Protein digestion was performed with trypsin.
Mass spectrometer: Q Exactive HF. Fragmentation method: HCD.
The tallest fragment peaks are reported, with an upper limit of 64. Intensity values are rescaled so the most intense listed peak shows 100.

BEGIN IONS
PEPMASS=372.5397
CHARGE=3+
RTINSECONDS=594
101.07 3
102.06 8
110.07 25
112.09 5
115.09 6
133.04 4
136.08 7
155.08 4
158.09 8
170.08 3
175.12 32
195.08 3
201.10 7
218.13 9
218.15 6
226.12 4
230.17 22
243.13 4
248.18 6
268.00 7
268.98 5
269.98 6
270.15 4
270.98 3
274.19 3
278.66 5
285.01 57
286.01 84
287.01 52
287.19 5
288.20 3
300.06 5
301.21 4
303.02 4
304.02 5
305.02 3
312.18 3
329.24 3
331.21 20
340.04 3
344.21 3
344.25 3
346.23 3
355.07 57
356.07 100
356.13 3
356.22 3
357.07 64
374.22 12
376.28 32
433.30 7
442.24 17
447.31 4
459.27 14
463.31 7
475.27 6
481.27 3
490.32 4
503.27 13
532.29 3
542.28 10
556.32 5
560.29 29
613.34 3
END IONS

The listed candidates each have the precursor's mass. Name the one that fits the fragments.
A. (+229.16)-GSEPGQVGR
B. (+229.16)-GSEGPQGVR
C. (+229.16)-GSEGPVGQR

B

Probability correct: 99%
Peak assignments:
y1+	175.12
y2+	274.19
y3+	331.21
y4+	459.27
y5+	556.32
y5++	278.66
y6+	613.34
b1+	287.19
b2+	374.22
b3+	503.27
b4+	560.29
y1-NH3+	158.09
y4-NH3+	442.24
y5-NH3++	270.15
b2-H2O+	356.22
b4-H2O+	542.28
a2+	346.23
a3+	475.27
a4+	532.29
imm Q	101.07
imm E	102.06
imm R-NH3	112.09
tag ion	230.17